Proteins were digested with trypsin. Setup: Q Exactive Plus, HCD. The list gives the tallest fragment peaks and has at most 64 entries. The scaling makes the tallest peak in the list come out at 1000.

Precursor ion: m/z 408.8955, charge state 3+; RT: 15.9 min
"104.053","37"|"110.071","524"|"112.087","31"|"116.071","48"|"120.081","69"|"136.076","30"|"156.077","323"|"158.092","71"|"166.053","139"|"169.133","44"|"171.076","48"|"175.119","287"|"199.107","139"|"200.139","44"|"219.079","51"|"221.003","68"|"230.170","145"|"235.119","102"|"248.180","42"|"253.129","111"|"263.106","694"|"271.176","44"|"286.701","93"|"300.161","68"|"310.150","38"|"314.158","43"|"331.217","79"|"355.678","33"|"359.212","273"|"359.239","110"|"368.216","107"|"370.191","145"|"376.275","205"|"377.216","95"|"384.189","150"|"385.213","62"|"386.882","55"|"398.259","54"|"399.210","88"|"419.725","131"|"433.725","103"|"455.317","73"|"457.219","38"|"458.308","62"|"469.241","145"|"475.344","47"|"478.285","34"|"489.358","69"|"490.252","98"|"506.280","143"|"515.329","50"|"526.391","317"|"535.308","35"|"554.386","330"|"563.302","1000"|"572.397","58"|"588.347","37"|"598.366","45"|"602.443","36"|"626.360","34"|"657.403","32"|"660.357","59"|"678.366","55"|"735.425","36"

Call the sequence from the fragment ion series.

Precursor: m/z 408.8955; charge: 3+; neutral mass: 1223.665 Da.

y ladder, starting at 19.018 for water plus a proton, read from the C-terminus:
y1 175.119: +156.101 = R
y3 359.239: +184.120 = tentatively A + L/I, order unknown
y4 458.308: +99.069 = V
y5 515.329: +57.021 = G
y6 598.366: +83.037 = T(-18.01)
y7 735.425: +137.059 = H
Spacing between the final y ion and MH+: 489.25 = tentatively E + M, after taking off the terminal +229.16, order unknown

b ladder from the N-terminus, baseline proton = 1.007:
b1 359.212: +358.205 = E with the terminal +229.16
b2 490.252: +131.040 = M

So far the sequence reads [+229.1629]-EMHT[-18.0106]GV<gap 184.120>R, with masses in place of the unread parts.

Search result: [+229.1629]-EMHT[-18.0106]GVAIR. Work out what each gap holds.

184.120 = AI (calculated 184.121)
Calculated mass 1223.665 Da; observed 1223.665 Da.

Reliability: high
Peak assignments:
175.119	y1
359.239	y3
458.308	y4
515.329	y5
598.366	y6
735.425	y7
368.216	y7 2+
359.212	b1
490.252	b2
314.158	b3 2+
355.678	b4 2+
384.189	b5 2+
433.725	b6 2+
469.241	b7 2+
158.092	y1-NH3
271.176	y2-NH3
331.217	a1
104.053	imm(M)
110.071	imm(H)
112.087	imm(R-NH3)
230.170	cleaved tag